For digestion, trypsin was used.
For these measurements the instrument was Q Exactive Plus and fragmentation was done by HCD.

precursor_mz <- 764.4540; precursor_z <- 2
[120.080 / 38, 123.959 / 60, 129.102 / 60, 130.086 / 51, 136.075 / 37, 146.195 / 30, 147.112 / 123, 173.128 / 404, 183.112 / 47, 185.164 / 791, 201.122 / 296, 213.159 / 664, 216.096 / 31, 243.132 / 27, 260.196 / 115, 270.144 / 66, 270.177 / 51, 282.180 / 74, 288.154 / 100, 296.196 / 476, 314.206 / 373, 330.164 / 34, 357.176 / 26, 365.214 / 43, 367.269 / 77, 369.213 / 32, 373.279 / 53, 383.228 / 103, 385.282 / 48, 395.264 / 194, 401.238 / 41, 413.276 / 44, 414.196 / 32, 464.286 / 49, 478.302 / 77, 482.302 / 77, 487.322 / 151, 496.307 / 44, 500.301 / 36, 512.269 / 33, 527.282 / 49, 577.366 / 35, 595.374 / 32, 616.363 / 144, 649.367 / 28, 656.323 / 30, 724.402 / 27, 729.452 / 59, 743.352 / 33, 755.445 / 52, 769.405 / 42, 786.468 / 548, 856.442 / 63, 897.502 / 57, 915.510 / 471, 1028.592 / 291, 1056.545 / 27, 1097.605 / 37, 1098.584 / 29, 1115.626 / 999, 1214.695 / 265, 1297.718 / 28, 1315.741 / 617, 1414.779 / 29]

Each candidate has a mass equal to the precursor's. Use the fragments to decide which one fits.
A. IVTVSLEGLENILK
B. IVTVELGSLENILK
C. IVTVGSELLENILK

A fits best. Counting the matched b and y ions gives 16 for A, 12 for B and 12 for C.

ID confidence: 99%
Peaks accounted for: y1-H2O (129.102) | y1-NH3 (130.086) | y1 (147.112) | VT-CO internal (173.128) | VT-H2O internal (183.112) | a2 (185.164) | VT internal (201.122) | b2 (213.159) | LE internal (243.132) | y2 (260.196) | TVS-H2O internal (270.144) | TVS internal (288.154) | b3-H2O (296.196) | b3 (314.206) | SLE internal (330.164) | LEN internal (357.176) | y3 (373.279) | a4 (385.282) | b4-H2O (395.264) | TVSL internal (401.238) | b4 (413.276) | GLEN internal (414.196) | y4 (487.322) | b5 (500.301) | b6-H2O (595.374) | y5 (616.363) | y12-H2O^2 (649.367) | y6 (729.452) | p-H2O^2 (755.445) | y7 (786.468) | y8-H2O (897.502) | y8 (915.510) | y9 (1028.592) | y10-H2O (1097.605) | y10 (1115.626) | y11 (1214.695) | y12 (1315.741)